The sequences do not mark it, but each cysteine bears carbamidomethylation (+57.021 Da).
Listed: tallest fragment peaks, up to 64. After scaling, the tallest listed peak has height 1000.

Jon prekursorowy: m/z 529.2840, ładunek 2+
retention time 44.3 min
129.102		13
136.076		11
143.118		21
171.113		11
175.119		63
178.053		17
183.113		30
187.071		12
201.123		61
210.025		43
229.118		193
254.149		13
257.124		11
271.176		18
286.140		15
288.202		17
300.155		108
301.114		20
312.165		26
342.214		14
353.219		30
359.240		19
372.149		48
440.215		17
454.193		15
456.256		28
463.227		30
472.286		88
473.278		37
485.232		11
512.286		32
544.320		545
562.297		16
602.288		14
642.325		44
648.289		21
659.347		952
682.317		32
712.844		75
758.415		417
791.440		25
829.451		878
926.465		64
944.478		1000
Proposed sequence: IDAVDANAIR
Probability: 99%
Lower-ranked matches: none close
Modified residues: none
Formula: C44H76N14O16
Precursor mass error: -2.8 ppm
Intensity explained: 89%
Bond coverage: 9 of 9
Protein: mitochondrial processing peptidase (CHLRE_12g523850v5, A8J5P7)
Stretches of unproven order: none
Assignments: {"y9": 944.478, "y6": 659.347, "y8": 829.451, "y5": 544.320, "y7": 758.415, "b2": 229.118, "b3": 300.155, "y9-H2O": 926.465, "y1": 175.119, "a2": 201.123, "internal DANA": 372.149, "y6-NH3": 642.325, "y4": 473.278, "y4-NH3": 456.256, "internal AV-CO": 143.118, "internal DAN": 301.114, "y3": 359.240, "y2-NH3": 271.176, "y2": 288.202, "internal DAV": 286.140, "y3-NH3": 342.214, "internal DA": 187.071, "internal ANA": 257.124, "internal AV": 171.113}

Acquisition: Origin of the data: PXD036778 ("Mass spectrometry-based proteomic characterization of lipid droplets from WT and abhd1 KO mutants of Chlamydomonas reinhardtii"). The analysed material came from Chlamydomonas reinhardtii. Sample conditions: material: isolated lipid droplets; treatment: nitrogen starvation; genotype: abhd1-1 knockout. The digesting enzyme was trypsin. Data were collected on Q Exactive HF.